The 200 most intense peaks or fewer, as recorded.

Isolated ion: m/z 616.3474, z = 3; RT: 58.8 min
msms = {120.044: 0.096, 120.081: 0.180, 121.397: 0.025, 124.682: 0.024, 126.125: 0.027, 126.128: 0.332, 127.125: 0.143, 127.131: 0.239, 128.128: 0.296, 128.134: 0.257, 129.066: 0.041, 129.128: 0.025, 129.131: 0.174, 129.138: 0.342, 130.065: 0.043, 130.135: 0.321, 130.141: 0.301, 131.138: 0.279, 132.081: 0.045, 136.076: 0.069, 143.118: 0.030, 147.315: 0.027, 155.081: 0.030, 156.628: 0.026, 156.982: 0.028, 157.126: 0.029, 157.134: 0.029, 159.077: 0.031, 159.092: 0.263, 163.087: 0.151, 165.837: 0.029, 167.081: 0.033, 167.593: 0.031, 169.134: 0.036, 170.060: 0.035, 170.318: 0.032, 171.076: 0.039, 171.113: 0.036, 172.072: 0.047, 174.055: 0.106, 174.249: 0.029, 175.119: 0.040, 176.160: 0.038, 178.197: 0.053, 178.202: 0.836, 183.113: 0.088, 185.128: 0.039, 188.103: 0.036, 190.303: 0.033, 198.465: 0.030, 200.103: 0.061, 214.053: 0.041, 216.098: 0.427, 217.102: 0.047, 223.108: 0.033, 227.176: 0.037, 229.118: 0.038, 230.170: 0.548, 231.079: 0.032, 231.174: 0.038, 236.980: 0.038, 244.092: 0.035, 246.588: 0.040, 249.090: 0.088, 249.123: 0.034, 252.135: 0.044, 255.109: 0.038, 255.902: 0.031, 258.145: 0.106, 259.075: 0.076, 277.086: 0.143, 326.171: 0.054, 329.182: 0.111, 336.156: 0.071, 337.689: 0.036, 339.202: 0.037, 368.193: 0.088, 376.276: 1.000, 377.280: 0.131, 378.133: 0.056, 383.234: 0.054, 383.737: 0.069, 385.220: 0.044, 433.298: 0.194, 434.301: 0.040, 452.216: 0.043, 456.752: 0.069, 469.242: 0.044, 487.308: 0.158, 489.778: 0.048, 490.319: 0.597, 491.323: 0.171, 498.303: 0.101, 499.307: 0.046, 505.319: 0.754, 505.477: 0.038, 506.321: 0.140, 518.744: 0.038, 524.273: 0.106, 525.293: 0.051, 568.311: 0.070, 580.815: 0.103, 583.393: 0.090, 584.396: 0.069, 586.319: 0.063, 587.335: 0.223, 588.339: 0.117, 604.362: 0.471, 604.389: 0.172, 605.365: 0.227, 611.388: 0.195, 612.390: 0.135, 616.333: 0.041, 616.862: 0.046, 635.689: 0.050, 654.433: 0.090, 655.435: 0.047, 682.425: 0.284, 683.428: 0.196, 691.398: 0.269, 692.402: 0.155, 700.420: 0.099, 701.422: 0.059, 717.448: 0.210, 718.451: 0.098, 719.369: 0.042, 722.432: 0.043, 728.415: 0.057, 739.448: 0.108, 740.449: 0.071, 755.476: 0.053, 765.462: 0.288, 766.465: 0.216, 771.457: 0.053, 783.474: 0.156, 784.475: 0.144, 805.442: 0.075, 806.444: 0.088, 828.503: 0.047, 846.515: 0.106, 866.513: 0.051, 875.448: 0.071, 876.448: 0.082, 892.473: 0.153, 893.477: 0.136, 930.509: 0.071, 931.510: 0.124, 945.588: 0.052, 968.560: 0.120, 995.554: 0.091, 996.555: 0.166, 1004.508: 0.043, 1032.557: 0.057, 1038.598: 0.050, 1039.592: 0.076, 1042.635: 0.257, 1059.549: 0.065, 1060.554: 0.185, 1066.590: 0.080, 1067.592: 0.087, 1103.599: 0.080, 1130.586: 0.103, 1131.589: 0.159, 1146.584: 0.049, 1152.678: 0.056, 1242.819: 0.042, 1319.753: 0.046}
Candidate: DRLLLATM[Oxidation]EALNGGK[TMT6plex] (prob. 99%)
Calculated monoisotopic mass: 1846.0185 Da; Matched intensity: 52%; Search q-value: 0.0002; From protein: Aldehyde dehydrogenase 1A1 (Aldh1a1, P24549); Residues: 99-113; Neutral mass: 1846.020 Da; Residues whose order the peaks leave open: D1-L3
Ion assignments:
376.276  y1
433.298  y2
490.319  y3
604.362  y4
717.448  y5
385.220  b3
498.303  b4
611.388  b5
682.425  b6
783.474  b7
930.509  b8
1059.549  b9
1130.586  b10
587.335  y4-NH3
700.420  y5-NH3
771.457  y6-NH3
524.273  y8-NH3++
255.109  b2-NH3
368.193  b3-NH3
765.462  b7-H2O
383.234  b7-H2O++
866.513  b8-CH4SO
456.752  b8-H2O++
995.554  b9-CH4SO
1066.590  b10-CH4SO
583.393  a5
654.433  a6
755.476  a7
378.133  internal TM[Oxidation]E
230.170  cleaved tag
126.125  tag reporter
126.128  tag reporter
127.125  tag reporter
127.131  tag reporter
128.128  tag reporter
128.134  tag reporter
129.128  tag reporter
129.131  tag reporter
129.138  tag reporter
130.135  tag reporter
130.141  tag reporter
131.138  tag reporter
231.174  cleaved tag isotope
377.280  y1 isotope
434.301  y2 isotope
491.323  y3 isotope
499.307  b4 isotope
584.396  a5 isotope
588.339  y4-NH3 isotope
605.365  y4 isotope
612.390  b5 isotope
655.435  a6 isotope
683.428  b6 isotope
701.422  y5-NH3 isotope
718.451  y5 isotope
766.465  b7-H2O isotope
784.475  b7 isotope
1067.592  b10-CH4SO isotope

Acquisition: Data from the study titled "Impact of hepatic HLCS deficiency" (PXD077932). The sample was sourced from Mus musculus. Sample details: run type: fraction series; material: liver; genotype: Hlcs floxed; time: 24 h fasted; tmt mix: eGFP-injected control and iCre-injected Hlcs liver knockout; fraction: 13. Cleavage enzyme: trypsin. Run on Orbitrap Fusion Lumos, fragmented with HCD.